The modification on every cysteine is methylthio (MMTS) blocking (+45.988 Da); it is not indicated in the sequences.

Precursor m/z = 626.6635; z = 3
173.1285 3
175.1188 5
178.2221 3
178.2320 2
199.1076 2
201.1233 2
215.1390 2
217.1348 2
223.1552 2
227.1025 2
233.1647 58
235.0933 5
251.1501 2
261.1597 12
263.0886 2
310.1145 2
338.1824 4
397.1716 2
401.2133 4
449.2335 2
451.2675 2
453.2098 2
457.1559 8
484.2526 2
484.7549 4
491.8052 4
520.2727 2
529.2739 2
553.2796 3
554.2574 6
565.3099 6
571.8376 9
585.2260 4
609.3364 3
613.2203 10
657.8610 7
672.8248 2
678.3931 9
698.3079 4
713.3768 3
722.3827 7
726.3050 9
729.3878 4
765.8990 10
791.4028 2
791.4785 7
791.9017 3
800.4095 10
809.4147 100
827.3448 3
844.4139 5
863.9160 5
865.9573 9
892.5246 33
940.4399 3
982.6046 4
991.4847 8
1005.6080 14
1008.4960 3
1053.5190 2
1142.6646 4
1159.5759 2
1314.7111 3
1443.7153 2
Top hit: FISSEGDHITLLNIYR
How sure: near certain
PTMs: none
Elemental formula: C85H132N22O26
Calculated mass: 1876.9683 Da
Precursor error: +0.2 ppm
Bonds covered: 14 of 15
Measured neutral mass: 1876.969 Da
Stretches of unproven order: G6-D7
Interpreted peaks:
175.1188  y1
338.1824  y2
451.2675  y3
565.3099  y4
678.3931  y5
791.4785  y6
892.5246  y7
1005.6080  y8
1142.6646  y9
571.8376  y9++
1314.7111  y11
657.8610  y11++
722.3827  y12++
765.8990  y13++
809.4147  y14++
865.9573  y15++
261.1597  b2
713.3768  y12-H2O++
800.4095  y14-H2O++
233.1647  a2
173.1285  int IS-CO
201.1233  int IS
215.1390  int IT
223.1552  int HI-CO
251.1501  int HI
310.1145  int GDH

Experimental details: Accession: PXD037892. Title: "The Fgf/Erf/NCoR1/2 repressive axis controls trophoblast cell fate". Sampled organism(s): Mus musculus. The sample: strain: TSGFP trophoblast stem cell line; material: trophoblast stem cells; genotype: Tbl1x-3xFlag overexpression; treatment: PD0325901; dose: 3 µM; extract: anti-FLAG co-immunoprecipitation of nuclear extract, on-bead digest; method: Orbitrap Fusion Lumos. Enzyme used for proteolysis: trypsin. Fragmented using HCD.